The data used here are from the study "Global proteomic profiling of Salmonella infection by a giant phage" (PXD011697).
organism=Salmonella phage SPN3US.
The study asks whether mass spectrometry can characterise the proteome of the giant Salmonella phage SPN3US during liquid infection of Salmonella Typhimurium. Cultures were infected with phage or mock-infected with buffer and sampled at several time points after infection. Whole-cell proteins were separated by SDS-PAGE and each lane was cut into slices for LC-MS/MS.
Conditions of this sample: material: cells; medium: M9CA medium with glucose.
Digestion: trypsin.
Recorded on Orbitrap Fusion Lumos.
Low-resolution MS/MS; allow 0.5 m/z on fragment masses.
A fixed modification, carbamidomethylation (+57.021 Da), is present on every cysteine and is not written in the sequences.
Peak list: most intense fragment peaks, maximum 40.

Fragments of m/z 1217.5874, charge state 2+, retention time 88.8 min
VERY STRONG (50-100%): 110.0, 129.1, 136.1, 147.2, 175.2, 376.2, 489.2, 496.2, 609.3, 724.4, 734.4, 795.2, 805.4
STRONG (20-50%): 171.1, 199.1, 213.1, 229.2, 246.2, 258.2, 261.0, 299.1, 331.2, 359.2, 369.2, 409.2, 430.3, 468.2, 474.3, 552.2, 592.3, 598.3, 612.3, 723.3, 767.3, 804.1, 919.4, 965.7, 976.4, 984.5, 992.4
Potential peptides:
1. N[+0.9840]GSVHIDASQVNVFCAPYDLVK (fairly confident)
Molecular formula: C107H164N28O35S | Monoisotopic mass: 2433.1635 Da | Precursor error: -1.3 ppm | Cleavages seen: 9 of 21 | Precursor neutral mass: 2433.160 Da | Order not fixed by the main ion series: N1-H5, S9-C15, P17-Y18, D19-L20
Interpreted peaks: 147.2 -> y1; 246.2 -> y2; 474.3 -> y4; 734.4 -> y6; 805.4 -> y7; 496.2 -> b5; 609.3 -> b6; 724.4 -> b7; 795.2 -> b8; 129.1 -> y1-H2O; 592.3 -> b6-NH3; 359.2 -> y3 or b4; 110.0 -> H immonium; 136.1 -> Y immonium